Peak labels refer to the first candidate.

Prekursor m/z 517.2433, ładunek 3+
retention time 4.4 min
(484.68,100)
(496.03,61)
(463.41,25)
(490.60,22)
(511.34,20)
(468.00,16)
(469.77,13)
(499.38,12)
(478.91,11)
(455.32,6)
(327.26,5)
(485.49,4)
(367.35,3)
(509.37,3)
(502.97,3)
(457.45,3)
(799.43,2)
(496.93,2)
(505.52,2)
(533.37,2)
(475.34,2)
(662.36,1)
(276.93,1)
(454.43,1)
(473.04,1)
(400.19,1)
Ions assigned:
327.26,b4-H3PO4++
455.32,b2-H3PO4
484.68,p-H3PO4+++
490.60,y8-H2O++ or y8-NH3++
499.38,y8++
509.37,b6++
511.34,p-H2O+++
662.36,y5
799.43,y6
Candidates:
- [TMT6plex]-RS[Phospho]PTHEM[Oxidation]NPR (fairly confident, 85%)
- [TMT6plex]-RSPT[Phospho]HEM[Oxidation]NPR (doubtful, 5%)
The site of the modification is ambiguous.
Modified residues: a TMT 6/10/11-plex tag on the N-terminus, phosphorylation on S2 and oxidation on M7 | Molecular formula: C57[13C]4H102N20[15N]O22PS | Monoisotopic mass: 1548.7071 Da | Precursor mass error: +0.6 ppm | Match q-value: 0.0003 | From protein: Opalin (Opalin, Q7M750) | Protein positions: 89-98 | Species: Mus musculus | Measured neutral mass: 1548.708 Da | Residues the ladder does not order: R1-S2, P3-T4, M7-R10

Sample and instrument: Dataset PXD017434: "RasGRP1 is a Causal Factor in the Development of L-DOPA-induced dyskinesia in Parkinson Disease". The sample was taken from Mus musculus. Sample details: material: striatum; treatment: L-DOPA; extract: phosphopeptide enrichment (Fe-NTA). The digest was prepared with trypsin. Setup: Orbitrap Fusion, CID. Fragment m/z values are accurate only to about 0.5.